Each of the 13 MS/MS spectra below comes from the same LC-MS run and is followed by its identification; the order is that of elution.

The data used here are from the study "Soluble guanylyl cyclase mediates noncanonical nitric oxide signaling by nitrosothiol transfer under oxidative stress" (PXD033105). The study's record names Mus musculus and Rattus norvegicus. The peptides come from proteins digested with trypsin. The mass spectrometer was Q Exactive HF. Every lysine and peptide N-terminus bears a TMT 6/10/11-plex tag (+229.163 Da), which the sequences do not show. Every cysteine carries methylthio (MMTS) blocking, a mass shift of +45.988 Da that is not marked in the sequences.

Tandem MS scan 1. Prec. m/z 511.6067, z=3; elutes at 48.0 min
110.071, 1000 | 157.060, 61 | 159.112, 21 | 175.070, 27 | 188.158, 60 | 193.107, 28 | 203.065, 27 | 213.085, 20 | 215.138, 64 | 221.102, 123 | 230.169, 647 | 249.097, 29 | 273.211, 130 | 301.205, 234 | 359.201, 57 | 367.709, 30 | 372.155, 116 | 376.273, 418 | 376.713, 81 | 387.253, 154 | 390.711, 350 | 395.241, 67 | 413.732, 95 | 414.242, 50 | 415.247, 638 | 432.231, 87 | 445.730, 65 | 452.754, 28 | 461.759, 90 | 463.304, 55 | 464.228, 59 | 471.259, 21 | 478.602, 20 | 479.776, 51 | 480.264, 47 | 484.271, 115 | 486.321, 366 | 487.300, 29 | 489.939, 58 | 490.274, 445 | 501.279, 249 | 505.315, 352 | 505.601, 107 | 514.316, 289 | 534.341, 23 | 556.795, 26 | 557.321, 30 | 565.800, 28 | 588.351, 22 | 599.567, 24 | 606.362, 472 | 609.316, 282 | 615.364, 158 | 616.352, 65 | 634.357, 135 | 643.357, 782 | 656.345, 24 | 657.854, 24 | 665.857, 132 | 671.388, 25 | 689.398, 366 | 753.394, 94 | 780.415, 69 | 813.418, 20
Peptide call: ANVEHM(ox)TEK
Confidence: very high, 99%
Formula: C59[13C]8H111N15[15N]2O21S
Bond coverage: 8 of 8
Labelled peaks:
376.273 y(1)
505.315 y(2)
606.362 y(3)
753.394 y(4)
445.730 y(5)++
301.205 b(1)
415.247 b(2)
514.316 b(3)
643.357 b(4)
780.415 b(5)
390.711 b(5)++
464.228 b(6)++
487.300 y(2)-H2O
588.351 y(3)-H2O
689.398 y(4)-CH4SO
413.732 y(5)-CH4SO++
273.211 a(1)
387.253 a(2)
486.321 a(3)
615.364 a(4)
490.274 p-CH4SO+++
505.601 p-H2O+++
110.071 imm H
230.169 whole tag

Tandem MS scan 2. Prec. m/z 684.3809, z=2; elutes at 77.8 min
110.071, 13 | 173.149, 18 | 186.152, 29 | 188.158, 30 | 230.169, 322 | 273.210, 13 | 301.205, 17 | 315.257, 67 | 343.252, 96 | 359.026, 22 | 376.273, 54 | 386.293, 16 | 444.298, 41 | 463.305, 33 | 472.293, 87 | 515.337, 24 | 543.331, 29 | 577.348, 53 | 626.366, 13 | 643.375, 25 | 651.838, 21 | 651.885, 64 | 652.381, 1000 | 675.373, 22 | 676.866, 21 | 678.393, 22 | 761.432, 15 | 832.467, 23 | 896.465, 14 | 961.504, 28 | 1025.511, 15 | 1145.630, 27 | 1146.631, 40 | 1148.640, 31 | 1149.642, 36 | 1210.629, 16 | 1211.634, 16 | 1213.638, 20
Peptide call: LEAM(ox)TNSK
Confidence: very high, 99%
Formula: C52[13C]8H104N12[15N]2O19S
Bond coverage: 7 of 7
Labelled peaks:
376.273 y(1)
463.305 y(2)
577.348 y(3)
678.393 y(4)
896.465 y(6)
1025.511 y(7)
343.252 b(1)
472.293 b(2)
543.331 b(3)
761.432 y(5)-CH4SO
832.467 y(6)-CH4SO
961.504 y(7)-CH4SO
626.366 b(4)-CH4SO
315.257 a(1)
444.298 a(2)
515.337 a(3)
652.381 p-CH4SO++
675.373 p-H2O++
230.169 whole tag

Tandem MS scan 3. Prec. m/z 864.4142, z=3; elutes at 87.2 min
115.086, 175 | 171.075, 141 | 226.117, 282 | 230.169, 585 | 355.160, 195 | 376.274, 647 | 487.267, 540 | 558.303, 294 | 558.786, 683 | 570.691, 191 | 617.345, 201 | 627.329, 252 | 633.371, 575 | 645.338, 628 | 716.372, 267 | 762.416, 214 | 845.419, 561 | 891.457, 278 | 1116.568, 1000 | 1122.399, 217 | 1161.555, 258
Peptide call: AGEASAESTGAADGAPQEEGEAK
Confidence: very high, 99%
Formula: C100[13C]8H173N27[15N]2O44
Bond coverage: 11 of 22
Protein match: Brain acid soluble protein 1 (Basp1, Q05175)
Labelled peaks:
376.274 y(1)
633.371 y(4)
762.416 y(5)
891.457 y(6)
1116.568 y(8)
558.786 y(8)++
487.267 b(3)
558.303 b(4)
645.338 b(5)
716.372 b(6)
845.419 b(7)
1161.555 b(11)
627.329 b(5)-H2O
617.345 a(5)
226.117 int(PQ)
355.160 int(PQE)
230.169 whole tag

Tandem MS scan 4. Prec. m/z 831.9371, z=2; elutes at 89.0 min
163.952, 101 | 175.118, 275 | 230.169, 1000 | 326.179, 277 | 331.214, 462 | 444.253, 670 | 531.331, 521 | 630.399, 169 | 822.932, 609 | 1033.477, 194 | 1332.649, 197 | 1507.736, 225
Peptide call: TVTVTETEETPAR
Confidence: high, 90%
Formula: C67[13C]4H120N17[15N]O27
Bond coverage: 5 of 12
Protein match: UBL fusion protein SDE2 (Sde2, Q5BJN8)
Labelled peaks:
175.118 y(1)
444.253 y(4)
1033.477 y(9)
1332.649 y(12)
331.214 b(1)
531.331 b(3)
630.399 b(4)
326.179 y(3)-NH3
822.932 p-H2O++
230.169 whole tag

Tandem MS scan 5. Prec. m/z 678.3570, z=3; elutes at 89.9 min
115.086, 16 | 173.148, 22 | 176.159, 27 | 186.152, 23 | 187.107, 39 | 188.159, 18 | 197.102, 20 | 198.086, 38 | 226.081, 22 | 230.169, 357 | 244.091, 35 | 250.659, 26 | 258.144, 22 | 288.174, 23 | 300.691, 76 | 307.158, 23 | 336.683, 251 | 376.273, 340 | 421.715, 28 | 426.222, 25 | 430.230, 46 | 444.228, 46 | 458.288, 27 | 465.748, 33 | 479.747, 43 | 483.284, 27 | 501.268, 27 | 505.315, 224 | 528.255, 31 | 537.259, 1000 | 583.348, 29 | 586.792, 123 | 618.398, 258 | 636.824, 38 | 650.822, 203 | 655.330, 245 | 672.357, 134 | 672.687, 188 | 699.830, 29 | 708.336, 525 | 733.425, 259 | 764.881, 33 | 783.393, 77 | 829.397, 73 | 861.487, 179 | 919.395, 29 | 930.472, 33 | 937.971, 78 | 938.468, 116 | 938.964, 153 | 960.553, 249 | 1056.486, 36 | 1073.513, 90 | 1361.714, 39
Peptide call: GGRGDAGSADVQDLEK
Confidence: very high, 99%
Formula: C78[13C]8H143N23[15N]2O31
Bond coverage: 10 of 15
Labelled peaks:
376.273 y(1)
505.315 y(2)
618.398 y(3)
733.425 y(4)
861.487 y(5)
960.553 y(6)
1361.714 y(11)
250.659 b(3)++
672.357 b(5)
336.683 b(5)++
444.228 b(8)++
479.747 b(9)++
1073.513 b(10)
537.259 b(10)++
586.792 b(11)++
650.822 b(12)++
708.336 b(13)++
764.881 b(14)++
829.397 b(15)++
483.284 b(3)-NH3
655.330 b(5)-NH3
783.393 b(7)-NH3
1056.486 b(10)-NH3
528.255 b(10)-H2O++
672.687 p-NH3+++
244.091 int(QD)
230.169 whole tag

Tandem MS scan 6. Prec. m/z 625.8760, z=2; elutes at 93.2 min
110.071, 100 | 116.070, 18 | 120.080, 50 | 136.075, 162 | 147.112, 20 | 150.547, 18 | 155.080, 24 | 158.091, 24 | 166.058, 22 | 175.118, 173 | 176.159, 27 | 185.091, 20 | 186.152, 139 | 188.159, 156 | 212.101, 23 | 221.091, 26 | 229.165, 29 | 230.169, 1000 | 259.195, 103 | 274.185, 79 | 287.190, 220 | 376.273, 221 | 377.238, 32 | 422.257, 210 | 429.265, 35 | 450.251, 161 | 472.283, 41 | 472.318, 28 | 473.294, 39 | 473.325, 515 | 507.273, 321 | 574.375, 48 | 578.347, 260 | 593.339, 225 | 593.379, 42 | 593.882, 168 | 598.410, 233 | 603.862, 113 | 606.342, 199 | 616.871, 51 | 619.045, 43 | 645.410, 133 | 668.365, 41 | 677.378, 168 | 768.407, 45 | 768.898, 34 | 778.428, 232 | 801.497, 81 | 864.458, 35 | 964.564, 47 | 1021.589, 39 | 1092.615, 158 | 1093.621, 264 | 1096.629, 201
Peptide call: GYGVATPK
Confidence: very high, 99%
Formula: C52[13C]8H97N11[15N]2O15
Bond coverage: 7 of 7
Labelled peaks:
376.273 y(1)
473.325 y(2)
574.375 y(3)
645.410 y(4)
801.497 y(6)
964.564 y(7)
287.190 b(1)
450.251 b(2)
507.273 b(3)
606.342 b(4)
677.378 b(5)
778.428 b(6)
259.195 a(1)
422.257 a(2)
578.347 a(4)
616.871 p-H2O++
221.091 int(YG)
136.075 imm Y
230.169 whole tag

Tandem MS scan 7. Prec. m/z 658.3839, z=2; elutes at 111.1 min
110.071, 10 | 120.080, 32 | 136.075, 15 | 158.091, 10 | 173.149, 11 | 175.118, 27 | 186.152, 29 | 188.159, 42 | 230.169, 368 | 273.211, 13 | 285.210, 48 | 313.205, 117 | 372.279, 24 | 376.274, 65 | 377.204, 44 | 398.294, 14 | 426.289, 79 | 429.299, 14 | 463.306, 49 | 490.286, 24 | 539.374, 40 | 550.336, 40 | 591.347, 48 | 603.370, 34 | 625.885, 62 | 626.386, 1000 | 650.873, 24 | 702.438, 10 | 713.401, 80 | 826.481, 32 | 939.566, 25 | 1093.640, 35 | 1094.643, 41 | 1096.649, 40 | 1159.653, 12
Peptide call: M(ox)LIYSSK
Confidence: high, 95%
Competing matches: M(ox)LLYSSK [very low, 5%]
The sequence fits with Ile and with Leu.
Formula: C54[13C]8H104N10[15N]2O16S
Bond coverage: 6 of 6
Labelled peaks under the best match:
376.274 y(1)
463.306 y(2)
550.336 y(3)
713.401 y(4)
826.481 y(5)
939.566 y(6)
377.204 b(1)
490.286 b(2)
603.370 b(3)
426.289 b(2)-CH4SO
539.374 b(3)-CH4SO
702.438 b(4)-CH4SO
626.386 p-CH4SO++
136.075 imm Y
230.169 whole tag

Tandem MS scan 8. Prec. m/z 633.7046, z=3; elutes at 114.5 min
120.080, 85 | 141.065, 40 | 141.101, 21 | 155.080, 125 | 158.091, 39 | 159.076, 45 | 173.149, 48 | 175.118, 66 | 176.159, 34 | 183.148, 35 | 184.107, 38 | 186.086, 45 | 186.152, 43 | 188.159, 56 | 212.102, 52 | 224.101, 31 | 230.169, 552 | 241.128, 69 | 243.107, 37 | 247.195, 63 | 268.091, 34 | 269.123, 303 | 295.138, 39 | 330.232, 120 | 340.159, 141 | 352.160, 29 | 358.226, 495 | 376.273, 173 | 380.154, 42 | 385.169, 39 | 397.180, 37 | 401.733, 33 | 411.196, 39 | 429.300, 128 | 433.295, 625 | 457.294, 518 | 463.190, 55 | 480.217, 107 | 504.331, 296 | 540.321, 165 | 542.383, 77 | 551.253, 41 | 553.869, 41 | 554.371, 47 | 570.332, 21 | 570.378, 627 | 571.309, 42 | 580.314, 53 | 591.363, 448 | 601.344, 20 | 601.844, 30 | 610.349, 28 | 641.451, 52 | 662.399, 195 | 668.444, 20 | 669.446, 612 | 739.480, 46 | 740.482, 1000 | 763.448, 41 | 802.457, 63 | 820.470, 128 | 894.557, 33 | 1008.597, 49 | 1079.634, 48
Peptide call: QVLVAPGNAGTASAGK
Confidence: very high, 99%
Formula: C77[13C]8H145N21[15N]2O25
Bond coverage: 14 of 15
Protein match: Trifunctional purine biosynthetic protein adenosine-3 (Gart, A6JLG8)
Labelled peaks:
376.273 y(1)
433.295 y(2)
504.331 y(3)
591.363 y(4)
662.399 y(5)
763.448 y(6)
820.470 y(7)
580.314 y(11)++
358.226 b(1)
457.294 b(2)
570.378 b(3)
669.446 b(4)
740.482 b(5)
894.557 b(7)
1008.597 b(8)
1079.634 b(9)
802.457 y(7)-H2O
401.733 y(7)-H2O++
571.309 y(11)-H2O++
330.232 a(1)
429.300 a(2)
542.383 a(3)
641.451 a(4)
141.065 int(GT-H2O)
155.080 int(PG)
158.091 int(NA-CO)
159.076 int(GT)
186.086 int(NA)
243.107 int(GNA)
269.123 int(PGN)
340.159 int(APGN)
397.180 int(PGNAG)
230.169 whole tag

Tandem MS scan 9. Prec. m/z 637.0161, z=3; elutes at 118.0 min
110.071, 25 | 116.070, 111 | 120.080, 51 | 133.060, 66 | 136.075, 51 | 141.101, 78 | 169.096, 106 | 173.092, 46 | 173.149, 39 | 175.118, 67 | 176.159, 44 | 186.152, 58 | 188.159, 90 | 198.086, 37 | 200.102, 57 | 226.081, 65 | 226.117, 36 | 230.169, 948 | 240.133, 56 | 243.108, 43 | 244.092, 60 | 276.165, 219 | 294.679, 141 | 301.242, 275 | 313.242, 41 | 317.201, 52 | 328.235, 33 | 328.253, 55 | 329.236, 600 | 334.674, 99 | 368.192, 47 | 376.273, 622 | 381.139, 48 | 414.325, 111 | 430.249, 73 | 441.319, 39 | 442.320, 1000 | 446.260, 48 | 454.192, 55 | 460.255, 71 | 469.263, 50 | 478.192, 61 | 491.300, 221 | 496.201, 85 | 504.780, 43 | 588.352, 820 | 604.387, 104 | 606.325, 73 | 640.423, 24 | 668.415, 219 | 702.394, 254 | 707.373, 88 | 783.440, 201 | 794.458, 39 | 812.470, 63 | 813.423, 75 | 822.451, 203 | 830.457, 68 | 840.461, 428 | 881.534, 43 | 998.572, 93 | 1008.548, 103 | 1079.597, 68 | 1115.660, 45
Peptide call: VIPEDGPAAQNPDK
Confidence: very high, 99%
Formula: C78[13C]8H139N19[15N]2O27
Bond coverage: 11 of 13
Labelled peaks:
376.273 y(1)
491.300 y(2)
588.352 y(3)
294.679 y(3)++
702.394 y(4)
830.457 y(5)
329.236 b(1)
442.320 b(2)
668.415 b(4)
783.440 b(5)
840.461 b(6)
1008.548 b(8)
1079.597 b(9)
813.423 y(5)-NH3
822.451 b(6)-H2O
301.242 a(1)
414.325 a(2)
640.423 a(4)
812.470 a(6)
141.101 int(PA-CO)
169.096 int(PA)
200.102 int(AQ)
226.117 int(GPA)
240.133 int(PAA)
243.108 int(QN)
368.192 int(PAAQ)
496.201 int(PEDGP)
230.169 whole tag

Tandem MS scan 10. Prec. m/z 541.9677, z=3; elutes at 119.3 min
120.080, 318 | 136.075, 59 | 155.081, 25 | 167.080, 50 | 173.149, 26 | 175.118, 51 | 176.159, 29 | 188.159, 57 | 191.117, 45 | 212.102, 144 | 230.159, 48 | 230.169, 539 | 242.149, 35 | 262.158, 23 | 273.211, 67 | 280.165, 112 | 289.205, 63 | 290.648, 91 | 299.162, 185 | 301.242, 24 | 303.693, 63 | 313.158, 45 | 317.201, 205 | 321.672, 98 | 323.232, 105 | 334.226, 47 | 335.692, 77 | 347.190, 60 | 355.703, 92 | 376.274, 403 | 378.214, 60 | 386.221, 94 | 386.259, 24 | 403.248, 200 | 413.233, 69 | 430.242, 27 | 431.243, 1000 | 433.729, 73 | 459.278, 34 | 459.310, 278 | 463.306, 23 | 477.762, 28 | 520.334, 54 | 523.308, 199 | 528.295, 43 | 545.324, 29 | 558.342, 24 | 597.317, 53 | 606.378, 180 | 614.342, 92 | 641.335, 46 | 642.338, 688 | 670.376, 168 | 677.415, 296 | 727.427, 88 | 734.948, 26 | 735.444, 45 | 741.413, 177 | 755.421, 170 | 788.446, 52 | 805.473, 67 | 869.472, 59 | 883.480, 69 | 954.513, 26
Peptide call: SNPNIQAFM(ox)K
Confidence: very high, 99%
Formula: C66[13C]8H120N16[15N]2O20S
Bond coverage: 9 of 9
Labelled peaks:
376.274 y(1)
523.308 y(2)
262.158 y(2)++
670.376 y(3)
335.692 y(3)++
741.413 y(4)
869.472 y(5)
317.201 b(1)
431.243 b(2)
528.295 b(3)
642.338 b(4)
755.421 b(5)
883.480 b(6)
954.513 b(7)
459.310 y(2)-CH4SO
230.159 y(2)-CH4SO++
606.378 y(3)-CH4SO
303.693 y(3)-CH4SO++
677.415 y(4)-CH4SO
805.473 y(5)-CH4SO
413.233 b(2)-H2O
289.205 a(1)
403.248 a(2)
614.342 a(4)
727.427 a(5)
212.102 int(NP)
242.149 int(IQ)
120.080 imm F
230.169 whole tag

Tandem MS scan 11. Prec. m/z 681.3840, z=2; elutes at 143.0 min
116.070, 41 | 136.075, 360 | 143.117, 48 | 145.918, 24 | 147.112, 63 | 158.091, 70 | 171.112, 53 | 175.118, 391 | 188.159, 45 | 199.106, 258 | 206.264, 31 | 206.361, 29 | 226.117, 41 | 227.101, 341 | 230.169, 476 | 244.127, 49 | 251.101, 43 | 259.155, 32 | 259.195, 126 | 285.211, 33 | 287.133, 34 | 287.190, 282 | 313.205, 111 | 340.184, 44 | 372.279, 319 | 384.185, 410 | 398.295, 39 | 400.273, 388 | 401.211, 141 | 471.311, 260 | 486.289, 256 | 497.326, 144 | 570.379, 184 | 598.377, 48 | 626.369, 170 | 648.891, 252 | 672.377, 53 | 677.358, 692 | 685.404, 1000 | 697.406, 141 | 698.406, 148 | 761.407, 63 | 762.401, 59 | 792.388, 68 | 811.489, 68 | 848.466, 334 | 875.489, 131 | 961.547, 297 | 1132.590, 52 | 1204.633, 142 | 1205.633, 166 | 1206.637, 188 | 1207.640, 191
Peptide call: GIAVDYLPER
Confidence: very high, 99%
Formula: C59[13C]4H101N14[15N]O18
Bond coverage: 8 of 9
Labelled peaks:
175.118 y(1)
401.211 y(3)
677.358 y(5)
792.388 y(6)
287.190 b(1)
400.273 b(2)
471.311 b(3)
570.379 b(4)
685.404 b(5)
848.466 b(6)
961.547 b(7)
158.091 y(1)-NH3
287.133 y(2)-NH3
384.185 y(3)-NH3
259.195 a(1)
372.279 a(2)
672.377 p-H2O++
143.117 int(AV-CO)
171.112 int(AV)
199.106 int(PE-CO)
227.101 int(PE)
340.184 int(LPE)
136.075 imm Y
230.169 whole tag

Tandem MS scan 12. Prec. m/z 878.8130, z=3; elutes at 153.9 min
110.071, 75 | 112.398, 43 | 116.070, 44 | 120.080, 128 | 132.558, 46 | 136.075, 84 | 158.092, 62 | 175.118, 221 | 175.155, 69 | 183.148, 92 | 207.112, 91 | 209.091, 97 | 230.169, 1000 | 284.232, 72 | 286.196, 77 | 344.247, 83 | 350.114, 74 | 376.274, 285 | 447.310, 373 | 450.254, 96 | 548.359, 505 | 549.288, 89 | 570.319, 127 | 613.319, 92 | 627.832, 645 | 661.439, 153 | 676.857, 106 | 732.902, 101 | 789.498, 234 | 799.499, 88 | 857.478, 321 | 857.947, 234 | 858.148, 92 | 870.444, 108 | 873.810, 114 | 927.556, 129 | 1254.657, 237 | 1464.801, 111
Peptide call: RNVTVQPDDPISFM(ox)QLTAK
Confidence: very high, 99%
Formula: C110[13C]8H194N28[15N]2O35S
Bond coverage: 10 of 18
Labelled peaks:
376.274 y(1)
447.310 y(2)
548.359 y(3)
661.439 y(4)
789.498 y(5)
799.499 b(5)
927.556 b(6)
570.319 b(8)++
1254.657 b(9)
627.832 b(9)++
1464.801 b(11)
732.902 b(11)++
857.478 p-CH4SO+++
120.080 imm F
230.169 whole tag

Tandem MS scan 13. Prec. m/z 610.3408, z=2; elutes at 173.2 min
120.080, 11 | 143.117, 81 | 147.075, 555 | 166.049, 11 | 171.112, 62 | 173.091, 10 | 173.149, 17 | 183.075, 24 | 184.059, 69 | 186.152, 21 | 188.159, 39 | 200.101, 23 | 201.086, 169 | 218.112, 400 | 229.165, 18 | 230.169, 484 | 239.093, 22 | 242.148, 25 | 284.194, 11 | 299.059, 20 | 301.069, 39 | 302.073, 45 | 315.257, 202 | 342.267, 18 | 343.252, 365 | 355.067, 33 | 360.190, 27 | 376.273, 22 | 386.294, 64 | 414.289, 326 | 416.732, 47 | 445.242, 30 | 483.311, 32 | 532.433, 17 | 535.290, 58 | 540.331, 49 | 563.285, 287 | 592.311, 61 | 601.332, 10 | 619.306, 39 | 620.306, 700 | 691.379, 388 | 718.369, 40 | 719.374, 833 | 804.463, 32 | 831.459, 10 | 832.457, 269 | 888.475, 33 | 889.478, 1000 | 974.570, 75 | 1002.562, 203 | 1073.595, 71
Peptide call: LACGVIGIAQ
Confidence: very high, 99%
Formula: C50[13C]4H95N12[15N]O14S2
Bond coverage: 9 of 9
Labelled peaks:
147.075 y(1)
218.112 y(2)
343.252 b(1)
414.289 b(2)
563.285 b(3)
620.306 b(4)
719.374 b(5)
832.457 b(6)
889.478 b(7)
1002.562 b(8)
1073.595 b(9)
200.101 y(2)-H2O
201.086 y(2)-NH3
315.257 a(1)
386.294 a(2)
535.290 a(3)
592.311 a(4)
691.379 a(5)
804.463 a(6)
974.570 a(8)
601.332 p-H2O++
143.117 int(IG-CO)
171.112 int(IG)
242.148 int(GIA)
284.194 int(IGI)
230.169 whole tag